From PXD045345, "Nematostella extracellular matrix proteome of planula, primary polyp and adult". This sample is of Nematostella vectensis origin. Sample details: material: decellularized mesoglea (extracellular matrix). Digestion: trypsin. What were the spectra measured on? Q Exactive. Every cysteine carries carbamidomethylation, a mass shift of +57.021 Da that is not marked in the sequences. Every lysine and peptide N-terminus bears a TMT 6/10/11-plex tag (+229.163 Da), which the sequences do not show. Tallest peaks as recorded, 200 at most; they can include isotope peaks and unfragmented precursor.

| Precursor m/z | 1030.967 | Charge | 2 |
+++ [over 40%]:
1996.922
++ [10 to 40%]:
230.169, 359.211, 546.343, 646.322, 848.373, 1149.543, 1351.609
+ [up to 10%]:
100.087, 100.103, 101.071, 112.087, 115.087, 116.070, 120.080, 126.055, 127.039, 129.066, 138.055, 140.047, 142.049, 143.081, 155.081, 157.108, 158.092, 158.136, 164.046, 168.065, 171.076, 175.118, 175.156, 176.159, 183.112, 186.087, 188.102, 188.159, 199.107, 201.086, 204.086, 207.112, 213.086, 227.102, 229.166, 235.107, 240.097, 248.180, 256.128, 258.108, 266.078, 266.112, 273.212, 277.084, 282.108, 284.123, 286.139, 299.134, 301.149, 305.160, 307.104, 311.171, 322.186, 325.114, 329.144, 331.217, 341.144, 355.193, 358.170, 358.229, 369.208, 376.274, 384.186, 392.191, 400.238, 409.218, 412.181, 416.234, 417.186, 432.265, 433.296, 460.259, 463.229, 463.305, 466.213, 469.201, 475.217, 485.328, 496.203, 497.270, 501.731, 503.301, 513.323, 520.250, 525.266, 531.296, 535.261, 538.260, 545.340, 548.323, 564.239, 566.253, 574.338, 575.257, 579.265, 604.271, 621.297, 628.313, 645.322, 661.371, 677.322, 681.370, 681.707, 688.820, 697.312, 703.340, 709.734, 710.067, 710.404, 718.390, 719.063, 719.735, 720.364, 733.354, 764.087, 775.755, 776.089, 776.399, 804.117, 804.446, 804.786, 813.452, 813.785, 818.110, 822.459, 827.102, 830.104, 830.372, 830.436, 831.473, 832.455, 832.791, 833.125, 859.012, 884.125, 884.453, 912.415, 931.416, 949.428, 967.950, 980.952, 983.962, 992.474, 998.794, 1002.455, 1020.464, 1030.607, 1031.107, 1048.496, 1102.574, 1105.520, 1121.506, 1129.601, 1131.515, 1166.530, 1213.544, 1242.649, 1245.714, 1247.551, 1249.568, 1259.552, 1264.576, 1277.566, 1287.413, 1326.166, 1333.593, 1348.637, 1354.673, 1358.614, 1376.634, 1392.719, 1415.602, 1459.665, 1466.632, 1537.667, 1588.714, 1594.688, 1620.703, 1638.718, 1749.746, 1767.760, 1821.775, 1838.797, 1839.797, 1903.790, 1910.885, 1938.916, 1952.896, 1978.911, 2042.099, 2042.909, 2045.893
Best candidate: ETADSDTAEQVM(ox)ESFR
Confidence in the match: almost certain
Chemical formula: C81[13C]4H134N21[15N]O35S; Calculated monoisotopic mass: 2059.9207 Da; Explained intensity: 38%; Bond coverage: 15 of 15; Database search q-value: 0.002; Observed mass: 2059.919 Da
Peak annotations: 101.071 -> imm Q, 112.087 -> imm R-NH3, 120.080 -> imm F, 157.108 -> y1-H2O, 158.092 -> y1-NH3, 175.118 -> y1, 230.169 -> tag ion, 305.160 -> y2-NH3, 322.186 -> y2, 329.144 -> int(AEQ), 331.217 -> a1, 359.211 -> b1, 392.191 -> y3-NH3, 409.218 -> y3, 432.265 -> a2, 460.259 -> b2, 503.301 -> a3, 520.250 -> y4-H2O, 531.296 -> b3, 538.260 -> y4, 621.297 -> y5-CH4SO, 628.313 -> b4-H2O, 646.322 -> b4, 720.364 -> y6-CH4SO, 733.354 -> b5, 830.372 -> b6-H2O, 848.373 -> b6, 912.415 -> y7, 931.416 -> b7-H2O, 949.428 -> b7, 992.474 -> a8, 1002.455 -> b8-H2O, 1020.464 -> b8, 1048.496 -> y9-CH4SO, 1149.543 -> y10-CH4SO, 1213.544 -> y10, 1249.568 -> a10, 1259.552 -> b10-H2O, 1264.576 -> y11-CH4SO, 1277.566 -> b10, 1348.637 -> a11, 1351.609 -> y12-CH4SO, 1358.614 -> b11-H2O, 1376.634 -> b11, 1415.602 -> y12, 1459.665 -> b12-CH4SO, 1466.632 -> y13-CH4SO, 1537.667 -> y14-CH4SO, 1588.714 -> b13-CH4SO, 1638.718 -> y15-CH4SO